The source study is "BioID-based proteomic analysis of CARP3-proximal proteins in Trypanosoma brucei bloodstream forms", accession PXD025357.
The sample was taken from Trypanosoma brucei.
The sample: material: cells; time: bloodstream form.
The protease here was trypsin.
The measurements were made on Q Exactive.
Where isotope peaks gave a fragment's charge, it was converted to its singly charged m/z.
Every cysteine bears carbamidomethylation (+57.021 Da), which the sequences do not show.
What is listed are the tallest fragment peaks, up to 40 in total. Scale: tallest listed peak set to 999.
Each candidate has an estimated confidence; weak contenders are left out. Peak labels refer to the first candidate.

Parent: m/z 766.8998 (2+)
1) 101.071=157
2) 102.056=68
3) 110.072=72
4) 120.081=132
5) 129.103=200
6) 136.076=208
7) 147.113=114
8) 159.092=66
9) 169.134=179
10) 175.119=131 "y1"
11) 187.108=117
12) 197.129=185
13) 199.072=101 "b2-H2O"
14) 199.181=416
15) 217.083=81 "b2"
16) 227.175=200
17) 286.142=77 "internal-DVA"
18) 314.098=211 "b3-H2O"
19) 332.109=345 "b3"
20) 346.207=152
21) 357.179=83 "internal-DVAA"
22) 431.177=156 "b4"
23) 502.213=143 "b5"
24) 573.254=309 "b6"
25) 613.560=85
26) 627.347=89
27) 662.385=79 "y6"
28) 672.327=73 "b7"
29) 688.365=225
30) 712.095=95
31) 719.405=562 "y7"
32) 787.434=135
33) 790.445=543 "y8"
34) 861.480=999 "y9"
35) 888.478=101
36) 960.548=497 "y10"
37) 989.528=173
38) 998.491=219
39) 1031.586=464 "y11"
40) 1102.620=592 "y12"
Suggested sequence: DTDVAAVAAGTTLATR (prob. 99%)
Mods: none | Formula: C63H109N19O25 | Monoisotopic mass: 1531.7842 Da | Backbone bonds with an ion: 10 of 15 | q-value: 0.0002 | Protein: Dipeptidyl-peptidase 8-like serine peptidase (Tb10.6k15.3800, Q38AR6) | Position in protein: 368-383 | Taxon: Trypanosoma brucei | Observed mass: 1531.785 Da | Residues the ladder does not order: D1-T2, T11-T15